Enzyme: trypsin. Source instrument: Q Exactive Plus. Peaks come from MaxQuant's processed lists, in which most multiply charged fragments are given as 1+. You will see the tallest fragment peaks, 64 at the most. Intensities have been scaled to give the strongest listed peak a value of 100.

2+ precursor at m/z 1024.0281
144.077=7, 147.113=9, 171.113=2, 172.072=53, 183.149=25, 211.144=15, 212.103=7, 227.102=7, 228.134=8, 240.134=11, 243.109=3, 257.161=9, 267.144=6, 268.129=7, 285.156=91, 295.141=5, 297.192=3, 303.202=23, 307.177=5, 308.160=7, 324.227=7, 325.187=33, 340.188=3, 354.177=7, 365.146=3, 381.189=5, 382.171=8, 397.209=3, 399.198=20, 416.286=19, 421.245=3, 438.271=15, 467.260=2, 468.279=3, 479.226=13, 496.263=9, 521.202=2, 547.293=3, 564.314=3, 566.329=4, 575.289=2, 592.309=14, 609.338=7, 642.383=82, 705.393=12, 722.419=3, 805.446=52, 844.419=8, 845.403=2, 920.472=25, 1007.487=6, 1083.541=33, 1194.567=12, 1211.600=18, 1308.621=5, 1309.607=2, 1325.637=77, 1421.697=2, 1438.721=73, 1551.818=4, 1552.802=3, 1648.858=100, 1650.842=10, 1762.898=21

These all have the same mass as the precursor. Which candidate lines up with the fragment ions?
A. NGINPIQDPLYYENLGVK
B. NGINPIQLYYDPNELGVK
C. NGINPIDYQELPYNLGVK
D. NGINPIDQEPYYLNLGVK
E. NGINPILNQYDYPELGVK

Candidate E. The counts of b and y ions that match are 11 for A, 11 for B, 11 for C, 11 for D and 18 for E.

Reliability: confident
Annotation: 1648.858 [y14], 285.156 [b3], 642.383 [y6], 1325.637 [y11], 1438.721 [y12], 172.072 [b2], 805.446 [y7], 1083.541 [y9], 325.187 [int(INP)], 183.149 [int(PI-CO)], 920.472 [y8], 303.202 [y3], 1762.898 [y15], 399.198 [b4], 416.286 [y4], 1211.600 [y10], 211.144 [int(PI)], 438.271 [int(INPI)], 592.309 [b6-NH3], 479.226 [b5-NH3], 1194.567 [y10-NH3], 705.393 [b7-NH3], 147.113 [y1], 257.161 [a3], 382.171 [b4-NH3], 228.134 [int(IN)], 609.338 [b6], 144.077 [a2], 324.227 [int(PIL)], 268.129 [b3-NH3], 212.103 [int(NP)], 227.102 [int(PE)], 267.144 [b3-H2O], 1308.621 [y11-NH3], 381.189 [b4-H2O], 566.329 [int(PILNQ)], 1551.818 [y13], 722.419 [b7], 340.188 [int(PEL)], 243.109 [int(NQ)], 397.209 [int(PELG)], 521.202 [int(NQYD)], 1421.697 [y12-NH3], 171.113 [int(GI)]